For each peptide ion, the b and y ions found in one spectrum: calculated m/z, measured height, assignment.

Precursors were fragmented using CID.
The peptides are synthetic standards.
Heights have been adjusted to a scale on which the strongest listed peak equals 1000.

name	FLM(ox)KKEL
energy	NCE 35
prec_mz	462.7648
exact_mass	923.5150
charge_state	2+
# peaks
- 261.160 <381> b2
- 332.696 <238> b5++
- 389.239 <333> y3
- 397.217 <1000> b6++
- 408.195 <95> b3
- 517.334 <238> y4
- 536.290 <95> b4
- 664.385 <857> b5
- 777.454 <48> y6

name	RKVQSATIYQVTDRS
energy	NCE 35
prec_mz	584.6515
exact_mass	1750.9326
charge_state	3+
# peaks
- 262.151 <125> y2
- 335.703 <71> b6++
- 353.180 <54> y6++
- 377.178 <393> y3
- 384.272 <71> b3
- 386.227 <71> b7++
- 434.712 <304> y7++
- 442.769 <482> b8++
- 478.226 <1000> y4
- 491.254 <54> y8++
- 512.330 <125> b4
- 524.301 <357> b9++
- 541.777 <54> y9++
- 577.294 <661> y5
- 588.330 <36> b10++
- 599.362 <36> b5
- 620.812 <18> y11++
- 637.864 <803> b11++
- 670.399 <143> b6
- 688.388 <393> b12++
- 705.353 <768> y6
- 745.902 <179> b13++
- 771.447 <125> b7
- 823.952 <36> b14++
- 868.416 <910> y7
- 884.531 <321> b8
- 981.500 <107> y8
- 1047.595 <89> b9
- 1082.548 <71> y9

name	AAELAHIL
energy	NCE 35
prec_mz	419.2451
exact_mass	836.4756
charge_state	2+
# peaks
- 132.102 <60> y1
- 143.081 <350> b2
- 245.186 <70> y2
- 272.124 <300> b3
- 348.208 <360> y6++
- 353.698 <170> b7++
- 382.245 <220> y3
- 383.727 <140> y7++
- 385.208 <410> b4
- 453.282 <690> y4
- 456.245 <110> b5
- 566.366 <580> y5
- 593.304 <90> b6
- 695.409 <1000> y6
- 706.388 <200> b7
- 766.446 <40> y7

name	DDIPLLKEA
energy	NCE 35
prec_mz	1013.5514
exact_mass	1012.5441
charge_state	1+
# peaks
- 344.145 <20> b3
- 347.193 <100> y3
- 441.198 <70> b4
- 460.277 <110> y4
- 554.282 <250> b5
- 667.366 <420> b6
- 670.413 <880> y6
- 783.497 <1000> y7
- 795.461 <40> b7
- 898.524 <150> y8
- 924.504 <970> b8

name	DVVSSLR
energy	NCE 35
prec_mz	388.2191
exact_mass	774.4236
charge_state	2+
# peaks
- 175.119 <10> y1
- 215.103 <460> b2
- 281.171 <40> y5++
- 288.203 <10> y2
- 314.171 <220> b3
- 375.235 <50> y3
- 401.203 <30> b4
- 462.267 <390> y4
- 561.336 <1000> y5

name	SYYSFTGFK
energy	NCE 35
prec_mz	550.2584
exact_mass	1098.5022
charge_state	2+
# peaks
- 251.103 <230> b2
- 351.203 <30> y3
- 414.166 <80> b3
- 425.211 <60> y7++
- 452.250 <40> y4
- 501.198 <30> b4
- 506.742 <20> y8++
- 599.319 <60> y5
- 648.266 <10> b5
- 686.351 <260> y6
- 749.314 <10> b6
- 849.414 <1000> y7
- 953.404 <20> b8

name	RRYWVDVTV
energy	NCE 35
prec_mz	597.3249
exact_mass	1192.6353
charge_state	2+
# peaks
- 381.214 <20> b5++
- 438.727 <1000> b6++
- 488.262 <50> b7++
- 538.785 <70> b8++

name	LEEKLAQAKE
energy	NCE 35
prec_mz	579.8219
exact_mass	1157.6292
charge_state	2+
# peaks
- 243.134 <371> b2
- 276.155 <161> y2
- 307.181 <16> b5++
- 347.193 <161> y3
- 372.177 <194> b3
- 394.237 <65> y7++
- 406.729 <48> b7++
- 442.248 <81> b8++
- 458.759 <1000> y8++
- 475.251 <145> y4
- 500.271 <242> b4
- 506.295 <774> b9++
- 523.280 <371> y9++
- 546.288 <532> y5
- 613.356 <355> b5
- 659.372 <516> y6
- 684.393 <419> b6
- 787.467 <290> y7
- 812.451 <436> b7
- 883.488 <855> b8
- 916.510 <452> y8
- 1011.583 <97> b9
- 1045.552 <32> y9

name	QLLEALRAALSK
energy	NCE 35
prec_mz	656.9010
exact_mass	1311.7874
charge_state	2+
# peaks
- 234.145 <353> y2
- 242.150 <177> b2
- 347.229 <294> y3
- 355.234 <235> b3
- 412.753 <118> b7++
- 415.266 <235> y8++
- 418.266 <118> y4
- 479.788 <177> y9++
- 484.277 <118> b4
- 489.303 <235> y5
- 536.330 <588> y10++
- 540.332 <118> b10++
- 555.314 <118> b5
- 583.848 <529> b11++
- 592.872 <706> y11++
- 645.404 <471> y6
- 758.488 <588> y7
- 824.499 <235> b7
- 829.525 <765> y8
- 895.536 <177> b8
- 958.568 <824> y9
- 966.573 <471> b9
- 1071.652 <1000> y10
- 1079.657 <941> b10
- 1166.689 <412> b11
- 1184.736 <471> y11

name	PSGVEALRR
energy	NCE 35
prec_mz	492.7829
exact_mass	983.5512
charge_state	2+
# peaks
- 175.119 <305> y1
- 185.092 <61> b2
- 242.114 <98> b3
- 258.174 <24> y4++
- 322.696 <12> y5++
- 331.220 <49> y2
- 341.182 <159> b4
- 372.230 <110> y6++
- 400.741 <317> y7++
- 405.727 <85> b8++
- 444.304 <537> y3
- 470.225 <1000> b5
- 515.341 <256> y4
- 541.262 <24> b6
- 644.384 <171> y5
- 743.452 <37> y6
- 800.474 <134> y7
- 810.447 <378> b8